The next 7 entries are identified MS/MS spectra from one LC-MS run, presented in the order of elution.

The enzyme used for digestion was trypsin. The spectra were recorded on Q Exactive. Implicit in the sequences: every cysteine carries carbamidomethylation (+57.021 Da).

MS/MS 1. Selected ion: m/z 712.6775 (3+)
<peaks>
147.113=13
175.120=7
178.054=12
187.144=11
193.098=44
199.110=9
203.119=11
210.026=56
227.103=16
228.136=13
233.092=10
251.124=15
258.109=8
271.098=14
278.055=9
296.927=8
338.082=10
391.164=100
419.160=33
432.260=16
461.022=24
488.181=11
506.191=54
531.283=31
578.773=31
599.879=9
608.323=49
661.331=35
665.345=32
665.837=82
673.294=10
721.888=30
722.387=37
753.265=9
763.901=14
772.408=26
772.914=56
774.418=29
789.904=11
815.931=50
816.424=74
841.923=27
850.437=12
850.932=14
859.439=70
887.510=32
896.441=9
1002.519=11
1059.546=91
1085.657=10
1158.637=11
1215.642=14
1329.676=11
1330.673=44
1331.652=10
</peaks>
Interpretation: (pyro)-QSGYSSTINGVGDLLNDREK - very strong, 99%
Interpreted peaks:
<peaks>
147.113=13 = y1
175.120=7 = ?
178.054=12 = ?
187.144=11 = ?
193.098=44 = ?
199.110=9 = ?
203.119=11 = ?
210.026=56 = ?
227.103=16 = ?
228.136=13 = IN internal
233.092=10 = ?
251.124=15 = ?
258.109=8 = ?
271.098=14 = ?
278.055=9 = ?
296.927=8 = ?
338.082=10 = ?
391.164=100 = a4
419.160=33 = b4
432.260=16 = y3
461.022=24 = ?
488.181=11 = b5-H2O
506.191=54 = b5
531.283=31 = ?
578.773=31 = ?
599.879=9 = ?
608.323=49 = y11 2+
661.331=35 = y5
665.345=32 = y12 2+
665.837=82 = ?
673.294=10 = ?
721.888=30 = y13 2+
722.387=37 = y13 2+ M+1
753.265=9 = ?
763.901=14 = y14-NH3 2+
772.408=26 = y14 2+
772.914=56 = ?
774.418=29 = y6
789.904=11 = ?
815.931=50 = y15 2+
816.424=74 = ?
841.923=27 = ?
850.437=12 = y16-H2O 2+
850.932=14 = y16-NH3 2+
859.439=70 = y16 2+
887.510=32 = y7
896.441=9 = ?
1002.519=11 = y8
1059.546=91 = y9
1085.657=10 = ?
1158.637=11 = y10
1215.642=14 = y11
1329.676=11 = y12
1330.673=44 = ?
1331.652=10 = ?
</peaks>

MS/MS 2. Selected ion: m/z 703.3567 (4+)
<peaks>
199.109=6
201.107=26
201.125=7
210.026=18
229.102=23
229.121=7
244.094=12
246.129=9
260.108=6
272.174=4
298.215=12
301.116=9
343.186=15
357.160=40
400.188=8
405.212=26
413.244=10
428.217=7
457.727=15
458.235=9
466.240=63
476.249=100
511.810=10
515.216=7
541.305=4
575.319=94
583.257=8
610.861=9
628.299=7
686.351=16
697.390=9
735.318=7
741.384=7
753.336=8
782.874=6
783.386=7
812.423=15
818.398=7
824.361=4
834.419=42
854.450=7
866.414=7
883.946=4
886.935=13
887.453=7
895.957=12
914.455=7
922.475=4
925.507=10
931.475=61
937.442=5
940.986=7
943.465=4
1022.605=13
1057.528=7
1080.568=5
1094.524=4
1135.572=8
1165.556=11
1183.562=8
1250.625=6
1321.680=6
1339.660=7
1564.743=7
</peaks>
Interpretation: ALIDQGVDIITQHTDSTAPMQVATER - strong, 90%
Interpreted peaks:
<peaks>
199.109=6 = ?
201.107=26 = PM-CO internal
201.125=7 = ID-CO internal
210.026=18 = ?
229.102=23 = PM internal
229.121=7 = ID internal
244.094=12 = DQ internal
246.129=9 = ?
260.108=6 = MQ internal
272.174=4 = ?
298.215=12 = b3
301.116=9 = DQG internal
343.186=15 = y6-H2O 2+
357.160=40 = PMQ internal
400.188=8 = DQGV internal
405.212=26 = y3
413.244=10 = b4
428.217=7 = ?
457.727=15 = y8-NH3 2+
458.235=9 = y4-H2O
466.240=63 = y8 2+
476.249=100 = y4
511.810=10 = ?
515.216=7 = ?
541.305=4 = b5
575.319=94 = y5
583.257=8 = ?
610.861=9 = ?
628.299=7 = ?
686.351=16 = y6-NH3
697.390=9 = b7
735.318=7 = ?
741.384=7 = ?
753.336=8 = ?
782.874=6 = ?
783.386=7 = ?
812.423=15 = b8
818.398=7 = ?
824.361=4 = ?
834.419=42 = y7
854.450=7 = b16 2+
866.414=7 = ?
883.946=4 = ?
886.935=13 = ?
887.453=7 = ?
895.957=12 = b17-H2O 2+
914.455=7 = y8-NH3
922.475=4 = ?
925.507=10 = b9
931.475=61 = y8
937.442=5 = ?
940.986=7 = ?
943.465=4 = y17 2+
1022.605=13 = ?
1057.528=7 = y19 2+
1080.568=5 = ?
1094.524=4 = ?
1135.572=8 = y21 2+
1165.556=11 = ?
1183.562=8 = ?
1250.625=6 = ?
1321.680=6 = ?
1339.660=7 = ?
1564.743=7 = ?
</peaks>

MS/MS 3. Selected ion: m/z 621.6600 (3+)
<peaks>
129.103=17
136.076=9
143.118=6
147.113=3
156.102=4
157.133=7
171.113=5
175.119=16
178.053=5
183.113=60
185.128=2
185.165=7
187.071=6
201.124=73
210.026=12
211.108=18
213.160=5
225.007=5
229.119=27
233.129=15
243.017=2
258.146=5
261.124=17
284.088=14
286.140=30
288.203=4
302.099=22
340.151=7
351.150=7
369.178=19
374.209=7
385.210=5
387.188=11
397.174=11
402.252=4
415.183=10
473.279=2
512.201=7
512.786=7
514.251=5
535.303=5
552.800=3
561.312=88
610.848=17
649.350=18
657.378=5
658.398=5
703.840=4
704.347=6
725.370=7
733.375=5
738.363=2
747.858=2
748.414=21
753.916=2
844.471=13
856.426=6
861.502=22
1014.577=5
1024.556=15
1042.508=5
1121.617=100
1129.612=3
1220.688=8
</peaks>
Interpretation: EVEGDIVPYLVNMTKR - very strong, 99%
Interpreted peaks:
<peaks>
129.103=17 = ?
136.076=9 = immonium Y
143.118=6 = ?
147.113=3 = ?
156.102=4 = ?
157.133=7 = ?
171.113=5 = ?
175.119=16 = y1
178.053=5 = ?
183.113=60 = ?
185.128=2 = ?
185.165=7 = IV-CO internal
187.071=6 = EG internal
201.124=73 = a2
210.026=12 = ?
211.108=18 = b2-H2O
213.160=5 = IV internal
225.007=5 = ?
229.119=27 = b2
233.129=15 = PY-CO internal
243.017=2 = ?
258.146=5 = ?
261.124=17 = PY internal
284.088=14 = EGD-H2O internal
286.140=30 = VEG internal
288.203=4 = ?
302.099=22 = EGD internal
340.151=7 = b3-H2O
351.150=7 = ?
369.178=19 = ?
374.209=7 = PYL internal
385.210=5 = GDIV internal
387.188=11 = a4
397.174=11 = b4-H2O
402.252=4 = ?
415.183=10 = b4
473.279=2 = IVPY internal
512.201=7 = b5-H2O
512.786=7 = y8 2+
514.251=5 = ?
535.303=5 = y4
552.800=3 = y9-NH3 2+
561.312=88 = y9 2+
610.848=17 = y10 2+
649.350=18 = y5
657.378=5 = ?
658.398=5 = ?
703.840=4 = ?
704.347=6 = ?
725.370=7 = ?
733.375=5 = ?
738.363=2 = ?
747.858=2 = ?
748.414=21 = y6
753.916=2 = ?
844.471=13 = y7-NH3
856.426=6 = ?
861.502=22 = y7
1014.577=5 = ?
1024.556=15 = y8
1042.508=5 = ?
1121.617=100 = y9
1129.612=3 = ?
1220.688=8 = y10
</peaks>

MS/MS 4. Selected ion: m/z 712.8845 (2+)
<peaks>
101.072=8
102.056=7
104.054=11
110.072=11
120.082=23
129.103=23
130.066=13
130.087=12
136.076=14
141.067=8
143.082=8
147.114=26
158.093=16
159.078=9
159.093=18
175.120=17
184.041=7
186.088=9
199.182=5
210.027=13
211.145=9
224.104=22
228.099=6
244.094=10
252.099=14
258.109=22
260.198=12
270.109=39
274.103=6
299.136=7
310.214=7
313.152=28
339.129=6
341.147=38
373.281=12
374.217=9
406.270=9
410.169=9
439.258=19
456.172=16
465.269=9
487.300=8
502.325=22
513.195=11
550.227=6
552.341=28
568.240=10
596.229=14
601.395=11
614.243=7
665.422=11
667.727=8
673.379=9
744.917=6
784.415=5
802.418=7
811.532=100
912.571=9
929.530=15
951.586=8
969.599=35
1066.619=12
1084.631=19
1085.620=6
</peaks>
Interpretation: (pyro)-QSAADGTPLVELIK - very strong, 99%
Interpreted peaks:
<peaks>
101.072=8 = immonium Q
102.056=7 = immonium E
104.054=11 = ?
110.072=11 = ?
120.082=23 = ?
129.103=23 = y1-H2O
130.066=13 = ?
130.087=12 = y1-NH3
136.076=14 = ?
141.067=8 = SA-H2O internal
143.082=8 = AA internal
147.114=26 = y1
158.093=16 = ?
159.078=9 = SA internal
159.093=18 = ?
175.120=17 = ?
184.041=7 = ?
186.088=9 = ?
199.182=5 = ?
210.027=13 = ?
211.145=9 = PL internal
224.104=22 = ?
228.099=6 = ?
244.094=10 = ADG internal
252.099=14 = b3-H2O
258.109=22 = AAD internal
260.198=12 = y2
270.109=39 = b3
274.103=6 = DGT internal
299.136=7 = ?
310.214=7 = PLV internal
313.152=28 = a4
339.129=6 = ?
341.147=38 = b4
373.281=12 = y3
374.217=9 = ?
406.270=9 = y7 2+
410.169=9 = ?
439.258=19 = PLVE internal
456.172=16 = b5
465.269=9 = ?
487.300=8 = ?
502.325=22 = y4
513.195=11 = b6
550.227=6 = ?
552.341=28 = PLVEL internal
568.240=10 = ?
596.229=14 = b7-H2O
601.395=11 = y5
614.243=7 = b7
665.422=11 = PLVELI internal
667.727=8 = ?
673.379=9 = ?
744.917=6 = ?
784.415=5 = ?
802.418=7 = ?
811.532=100 = y7
912.571=9 = y8
929.530=15 = ?
951.586=8 = y9-H2O
969.599=35 = y9
1066.619=12 = y10-H2O
1084.631=19 = y10
1085.620=6 = ?
</peaks>

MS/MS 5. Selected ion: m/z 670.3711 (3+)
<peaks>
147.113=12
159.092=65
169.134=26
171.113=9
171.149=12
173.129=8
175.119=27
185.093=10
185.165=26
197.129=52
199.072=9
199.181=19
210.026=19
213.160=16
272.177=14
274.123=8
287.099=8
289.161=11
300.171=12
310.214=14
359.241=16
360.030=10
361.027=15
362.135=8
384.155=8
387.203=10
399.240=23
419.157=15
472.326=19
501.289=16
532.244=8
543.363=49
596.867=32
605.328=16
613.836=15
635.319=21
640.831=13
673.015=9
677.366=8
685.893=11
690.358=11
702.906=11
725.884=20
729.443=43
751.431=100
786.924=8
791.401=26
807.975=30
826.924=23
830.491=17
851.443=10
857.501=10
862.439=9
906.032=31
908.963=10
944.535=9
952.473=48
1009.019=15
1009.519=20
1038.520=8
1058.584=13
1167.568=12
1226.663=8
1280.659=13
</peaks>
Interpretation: IVWLSPSPANNTWAIALR - very strong, 99%
Interpreted peaks:
<peaks>
147.113=12 = ?
159.092=65 = immonium W
169.134=26 = ?
171.113=9 = ?
171.149=12 = ?
173.129=8 = ?
175.119=27 = y1
185.093=10 = ?
185.165=26 = a2
197.129=52 = ?
199.072=9 = ?
199.181=19 = ?
210.026=19 = ?
213.160=16 = b2
272.177=14 = ?
274.123=8 = ?
287.099=8 = ?
289.161=11 = ?
300.171=12 = ?
310.214=14 = ?
359.241=16 = y3
360.030=10 = ?
361.027=15 = ?
362.135=8 = ?
384.155=8 = ?
387.203=10 = WLS internal
399.240=23 = b3
419.157=15 = ?
472.326=19 = y4
501.289=16 = ?
532.244=8 = ?
543.363=49 = y5
596.867=32 = ?
605.328=16 = y11-NH3 2+
613.836=15 = y11 2+
635.319=21 = ?
640.831=13 = ?
673.015=9 = ?
677.366=8 = ?
685.893=11 = ?
690.358=11 = ?
702.906=11 = ?
725.884=20 = ?
729.443=43 = y6
751.431=100 = ?
786.924=8 = ?
791.401=26 = ?
807.975=30 = ?
826.924=23 = ?
830.491=17 = y7
851.443=10 = ?
857.501=10 = ?
862.439=9 = ?
906.032=31 = ?
908.963=10 = ?
944.535=9 = y8
952.473=48 = ?
1009.019=15 = ?
1009.519=20 = ?
1038.520=8 = ?
1058.584=13 = y9
1167.568=12 = ?
1226.663=8 = y11
1280.659=13 = b12
</peaks>

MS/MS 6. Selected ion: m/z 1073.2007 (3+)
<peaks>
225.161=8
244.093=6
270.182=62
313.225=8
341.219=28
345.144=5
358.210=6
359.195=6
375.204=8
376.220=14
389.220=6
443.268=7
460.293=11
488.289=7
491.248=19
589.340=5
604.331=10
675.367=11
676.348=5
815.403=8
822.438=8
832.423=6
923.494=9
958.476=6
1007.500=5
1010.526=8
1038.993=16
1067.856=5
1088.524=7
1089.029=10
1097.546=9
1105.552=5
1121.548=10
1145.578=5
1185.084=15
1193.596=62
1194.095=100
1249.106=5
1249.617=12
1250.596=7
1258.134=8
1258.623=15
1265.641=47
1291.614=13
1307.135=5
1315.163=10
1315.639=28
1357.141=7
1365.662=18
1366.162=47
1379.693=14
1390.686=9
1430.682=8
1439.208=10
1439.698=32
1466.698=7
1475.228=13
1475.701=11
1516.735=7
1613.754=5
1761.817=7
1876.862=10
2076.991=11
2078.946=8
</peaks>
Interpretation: GVLAFTNEPLVSIDMNHNPASSTFALDQTK - very strong, 99%
Interpreted peaks:
<peaks>
225.161=8 = ?
244.093=6 = NE internal
270.182=62 = b3
313.225=8 = a4
341.219=28 = b4
345.144=5 = TNE internal
358.210=6 = y3-H2O
359.195=6 = y3-NH3
375.204=8 = ?
376.220=14 = y3
389.220=6 = ?
443.268=7 = ?
460.293=11 = a5
488.289=7 = b5
491.248=19 = y4
589.340=5 = b6
604.331=10 = y5
675.367=11 = y6
676.348=5 = ?
815.403=8 = b8-NH3
822.438=8 = y7
832.423=6 = b8
923.494=9 = y8
958.476=6 = ?
1007.500=5 = ?
1010.526=8 = y9
1038.993=16 = y19 2+
1067.856=5 = ?
1088.524=7 = y20 2+
1089.029=10 = y20 2+ M+1
1097.546=9 = y10
1105.552=5 = ?
1121.548=10 = ?
1145.578=5 = ?
1185.084=15 = y22-NH3 2+
1193.596=62 = y22 2+
1194.095=100 = y22 2+ M+1
1249.106=5 = y23-H2O 2+
1249.617=12 = y23-NH3 2+
1250.596=7 = ?
1258.134=8 = y23 2+
1258.623=15 = ?
1265.641=47 = y12
1291.614=13 = ?
1307.135=5 = ?
1315.163=10 = ?
1315.639=28 = ?
1357.141=7 = y25-NH3 2+
1365.662=18 = y25 2+
1366.162=47 = y25 2+ M+1
1379.693=14 = y13
1390.686=9 = ?
1430.682=8 = y26-NH3 2+
1439.208=10 = y26 2+
1439.698=32 = y26 2+ M+1
1466.698=7 = ?
1475.228=13 = ?
1475.701=11 = ?
1516.735=7 = y14
1613.754=5 = y15-NH3
1761.817=7 = y16
1876.862=10 = y17
2076.991=11 = y19
2078.946=8 = ?
</peaks>

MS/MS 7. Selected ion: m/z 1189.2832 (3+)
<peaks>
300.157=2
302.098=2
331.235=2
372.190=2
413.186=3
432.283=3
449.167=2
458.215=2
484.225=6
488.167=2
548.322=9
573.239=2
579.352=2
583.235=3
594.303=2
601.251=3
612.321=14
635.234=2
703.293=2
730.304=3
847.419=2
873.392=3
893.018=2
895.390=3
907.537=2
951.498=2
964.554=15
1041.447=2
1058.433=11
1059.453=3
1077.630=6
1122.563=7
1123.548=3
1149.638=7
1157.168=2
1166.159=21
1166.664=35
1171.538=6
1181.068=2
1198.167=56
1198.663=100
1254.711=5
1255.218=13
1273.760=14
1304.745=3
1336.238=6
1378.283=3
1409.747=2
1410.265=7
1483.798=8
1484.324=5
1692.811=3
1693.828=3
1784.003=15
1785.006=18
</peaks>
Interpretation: LGEDADFFYLPPM(ox)AAKPELGNPVLGGGTLFTIAK - strong, 90%
Interpreted peaks:
<peaks>
300.157=2 = b3
302.098=2 = GED internal
331.235=2 = y3
372.190=2 = ?
413.186=3 = PPM(ox)A internal
432.283=3 = y4
449.167=2 = DADF internal
458.215=2 = ?
484.225=6 = PPM(ox)AA internal
488.167=2 = ?
548.322=9 = ?
573.239=2 = DFFY internal
579.352=2 = y5
583.235=3 = b6-H2O
594.303=2 = ?
601.251=3 = b6
612.321=14 = PPM(ox)AAK internal
635.234=2 = ?
703.293=2 = ?
730.304=3 = b7-H2O
847.419=2 = ?
873.392=3 = ?
893.018=2 = ?
895.390=3 = b8
907.537=2 = y9
951.498=2 = ?
964.554=15 = y10
1041.447=2 = ?
1058.433=11 = ?
1059.453=3 = ?
1077.630=6 = y11
1122.563=7 = ?
1123.548=3 = ?
1149.638=7 = y23 2+
1157.168=2 = ?
1166.159=21 = y24-CH4SO 2+
1166.664=35 = y24-CH4SO 2+ M+1
1171.538=6 = b10
1181.068=2 = ?
1198.167=56 = y24 2+
1198.663=100 = y24 2+ M+1
1254.711=5 = y25 2+
1255.218=13 = y25 2+ M+1
1273.760=14 = y13
1304.745=3 = ?
1336.238=6 = y26 2+
1378.283=3 = ?
1409.747=2 = ?
1410.265=7 = ?
1483.798=8 = ?
1484.324=5 = ?
1692.811=3 = ?
1693.828=3 = ?
1784.003=15 = y18
1785.006=18 = y18 M+1
</peaks>